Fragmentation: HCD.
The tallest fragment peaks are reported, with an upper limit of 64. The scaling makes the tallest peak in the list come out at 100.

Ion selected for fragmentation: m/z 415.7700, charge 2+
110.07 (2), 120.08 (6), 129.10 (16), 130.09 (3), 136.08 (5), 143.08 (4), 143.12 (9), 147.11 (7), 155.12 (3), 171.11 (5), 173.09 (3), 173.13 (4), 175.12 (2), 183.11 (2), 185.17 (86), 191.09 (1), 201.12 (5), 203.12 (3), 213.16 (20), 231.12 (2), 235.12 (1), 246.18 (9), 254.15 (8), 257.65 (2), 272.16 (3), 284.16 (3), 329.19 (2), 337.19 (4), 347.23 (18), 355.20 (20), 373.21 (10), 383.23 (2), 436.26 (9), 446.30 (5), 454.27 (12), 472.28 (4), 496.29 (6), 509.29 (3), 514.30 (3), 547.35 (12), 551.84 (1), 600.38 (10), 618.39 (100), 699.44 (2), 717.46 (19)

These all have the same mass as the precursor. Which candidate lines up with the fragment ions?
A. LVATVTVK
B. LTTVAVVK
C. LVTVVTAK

LVATVTVK, option A.

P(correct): 90%
Assignments:
y1-H2O	129.10
y1-NH3	130.09
int VA-CO	143.12
y1	147.11
int VA	171.11
int AT	173.09
int TV-CO	173.13
int TV-H2O	183.11
a2	185.17
int TV	201.12
b2	213.16
y2	246.18
int VAT-H2O	254.15
int VAT	272.16
y3	347.23
int ATVT	373.21
y4	446.30
y5	547.35
y6-H2O	600.38
y6	618.39
y7-H2O	699.44
y7	717.46